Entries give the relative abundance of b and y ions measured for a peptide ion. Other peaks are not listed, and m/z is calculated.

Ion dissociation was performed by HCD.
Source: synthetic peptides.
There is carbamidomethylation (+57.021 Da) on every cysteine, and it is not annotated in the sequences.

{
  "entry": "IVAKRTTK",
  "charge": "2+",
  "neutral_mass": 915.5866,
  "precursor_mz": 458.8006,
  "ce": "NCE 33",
  "mass_to_charge": [147.113, 213.160, 248.160, 317.206, 349.208, 352.724, 402.259, 505.309, 633.404, 704.441, 770.488, 803.510],
  "height": [13, 15, 1, 2, 1, 16, 27, 6, 10, 100, 1, 25],
  "ion": ["y1", "b2", "y2", "y5(2+)", "y3", "y6(2+)", "y7(2+)", "y4", "y5", "y6", "b7", "y7"]
}

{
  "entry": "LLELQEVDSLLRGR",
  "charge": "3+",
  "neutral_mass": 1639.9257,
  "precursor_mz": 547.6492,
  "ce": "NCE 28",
  "mass_to_charge": [175.119, 227.175, 351.224, 356.218, 408.738, 458.272, 469.302, 522.793, 586.823, 643.365, 701.442, 707.886, 764.428],
  "height": [2, 16, 4, 6, 3, 4, 2, 11, 21, 32, 2, 100, 22],
  "ion": ["y1", "b2", "y6(2+)", "b3", "y7(2+)", "y8(2+)", "b4", "y9(2+)", "y10(2+)", "y11(2+)", "y6", "y12(2+)", "y13(2+)"]
}

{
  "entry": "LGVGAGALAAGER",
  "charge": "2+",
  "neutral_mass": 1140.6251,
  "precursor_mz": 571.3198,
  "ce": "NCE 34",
  "mass_to_charge": [171.113, 175.119, 270.181, 304.162, 327.203, 361.183, 398.240, 432.220, 486.267, 503.257, 526.298, 616.341, 687.378, 744.400, 815.437, 872.458, 971.527, 1028.548],
  "height": [17, 9, 5, 1, 5, 9, 3, 16, 2, 35, 2, 33, 17, 77, 28, 100, 6, 14],
  "ion": ["b2", "y1", "b3", "y2", "b4", "y3", "b5", "y4", "y11(2+)", "y5", "b7", "y6", "y7", "y8", "y9", "y10", "y11", "y12"]
}

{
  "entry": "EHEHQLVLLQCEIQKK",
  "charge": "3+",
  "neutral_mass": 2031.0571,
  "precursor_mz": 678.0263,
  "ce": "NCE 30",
  "mass_to_charge": [147.113, 267.109, 275.208, 331.138, 387.680, 396.151, 403.215, 403.266, 437.214, 493.756, 516.350, 523.787, 550.298, 580.329, 629.863, 645.393, 661.269, 774.353, 805.424, 818.964, 873.421, 883.485, 933.482, 986.505, 1046.566, 1099.589, 1159.650],
  "height": [36, 36, 21, 21, 79, 14, 14, 21, 100, 64, 14, 29, 29, 21, 7, 7, 36, 36, 93, 36, 64, 43, 79, 50, 64, 7, 36],
  "ion": ["y1", "b2", "y2", "b5(2+)", "b6(2+)", "b3", "y6(2+)", "y3", "b7(2+)", "b8(2+)", "y4", "y8(2+)", "b9(2+)", "y9(2+)", "y10(2+)", "y5", "b5", "b6", "y6", "y13(2+)", "b7", "y14(2+)", "y7", "b8", "y8", "b9", "y9"]
}

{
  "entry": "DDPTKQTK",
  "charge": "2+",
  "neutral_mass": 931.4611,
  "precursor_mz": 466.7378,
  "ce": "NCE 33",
  "mass_to_charge": [147.113, 231.061, 248.160, 303.184, 351.711, 376.219, 409.224, 429.162, 504.314, 605.362, 702.414],
  "height": [14, 12, 5, 2, 100, 8, 11, 1, 14, 30, 37],
  "ion": ["y1", "b2", "y2", "y5(2+)", "y6(2+)", "y3", "y7(2+)", "b4", "y4", "y5", "y6"]
}

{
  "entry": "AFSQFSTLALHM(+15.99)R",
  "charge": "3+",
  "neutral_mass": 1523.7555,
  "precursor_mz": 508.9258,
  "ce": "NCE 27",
  "mass_to_charge": [219.113, 322.154, 429.237, 459.213, 472.753, 546.287, 572.297, 610.316, 643.334, 653.832, 727.366, 756.419, 857.466, 944.498, 1091.567],
  "height": [25, 13, 8, 18, 23, 62, 17, 16, 25, 100, 12, 12, 11, 13, 13],
  "ion": ["b2", "y2", "y7(2+)", "y3", "y8(2+)", "y9(2+)", "y4", "y10(2+)", "y5", "y11(2+)", "y12(2+)", "y6", "y7", "y8", "y9"]
}

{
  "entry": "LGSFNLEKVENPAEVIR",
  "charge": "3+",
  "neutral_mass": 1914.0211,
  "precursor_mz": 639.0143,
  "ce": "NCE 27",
  "mass_to_charge": [171.113, 175.119, 258.145, 288.203, 294.179, 342.706, 387.271, 399.727, 405.213, 516.314, 684.404, 755.915, 798.447, 814.420, 829.449, 872.965, 889.478, 901.476, 927.489, 988.546, 1026.558, 1117.589, 1231.632],
  "height": [18, 10, 12, 6, 7, 49, 9, 8, 13, 28, 100, 16, 48, 4, 10, 13, 14, 25, 31, 9, 14, 9, 7],
  "ion": ["b2", "y1", "b3", "y2", "y5(2+)", "y6(2+)", "y3", "y7(2+)", "b4", "y4", "y6", "y13(2+)", "y7", "b15(2+)", "y14(2+)", "y15(2+)", "b8", "y16(2+)", "y8", "b9", "y9", "b10", "b11"]
}

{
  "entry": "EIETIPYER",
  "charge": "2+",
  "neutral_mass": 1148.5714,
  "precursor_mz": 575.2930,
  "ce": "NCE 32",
  "mass_to_charge": [175.119, 243.134, 282.642, 304.162, 372.177, 467.225, 473.224, 564.278, 677.362, 778.409, 907.452],
  "height": [6, 8, 7, 1, 2, 2, 2, 100, 12, 23, 34],
  "ion": ["y1", "b2", "y4(2+)", "y2", "b3", "y3", "b4", "y4", "y5", "y6", "y7"]
}

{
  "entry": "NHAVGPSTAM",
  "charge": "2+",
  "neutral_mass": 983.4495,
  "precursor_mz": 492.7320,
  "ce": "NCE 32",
  "mass_to_charge": [150.058, 221.095, 252.109, 288.648, 322.143, 323.146, 422.215, 479.236, 506.228, 563.249, 576.289, 663.321, 764.369, 835.406],
  "height": [100, 38, 53, 9, 2, 75, 63, 88, 2, 2, 3, 11, 18, 10],
  "ion": ["y1", "y2", "b2", "b6(2+)", "y3", "b3", "b4", "b5", "y5", "y6", "b6", "b7", "b8", "b9"]
}

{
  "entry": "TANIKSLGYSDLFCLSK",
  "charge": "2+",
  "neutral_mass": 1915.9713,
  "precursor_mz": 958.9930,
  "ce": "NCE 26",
  "mass_to_charge": [234.145, 287.135, 400.219, 507.260, 615.346, 654.328, 728.430, 759.387, 767.412, 872.951, 908.469, 948.515, 969.471, 1132.534, 1150.574, 1189.556, 1302.640, 1389.672, 1517.767],
  "height": [12, 62, 50, 25, 25, 12, 12, 25, 12, 25, 12, 12, 25, 25, 12, 62, 38, 100, 38],
  "ion": ["y2", "b3", "b4", "y4", "b6", "y5", "b7", "y13(2+)", "y6", "y15(2+)", "y16(2+)", "b9", "y8", "y9", "b11", "y10", "y11", "y12", "y13"]
}

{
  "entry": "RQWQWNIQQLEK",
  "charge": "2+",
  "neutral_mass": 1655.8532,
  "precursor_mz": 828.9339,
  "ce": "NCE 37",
  "mass_to_charge": [147.113, 276.155, 285.167, 389.239, 450.217, 471.246, 506.759, 517.298, 570.789, 599.305, 634.818, 645.357, 785.384, 899.427, 1012.511, 1058.563, 1140.570, 1268.628, 1381.712, 1510.755],
  "height": [40, 28, 15, 22, 19, 18, 19, 9, 4, 63, 6, 6, 35, 100, 56, 2, 59, 32, 6, 8],
  "ion": ["y1", "y2", "b2", "y3", "b6(2+)", "b3", "b7(2+)", "y4", "b8(2+)", "b4", "b9(2+)", "y5", "b5", "b6", "b7", "y8", "b8", "b9", "b10", "b11"]
}

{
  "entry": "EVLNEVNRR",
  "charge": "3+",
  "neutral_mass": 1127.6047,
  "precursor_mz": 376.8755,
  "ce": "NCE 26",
  "mass_to_charge": [175.119, 229.118, 272.669, 337.191, 394.212, 450.754, 456.245, 500.288],
  "height": [2, 1, 6, 14, 80, 100, 8, 5],
  "ion": ["y1", "b2", "y4(2+)", "y5(2+)", "y6(2+)", "y7(2+)", "b4", "y8(2+)"]
}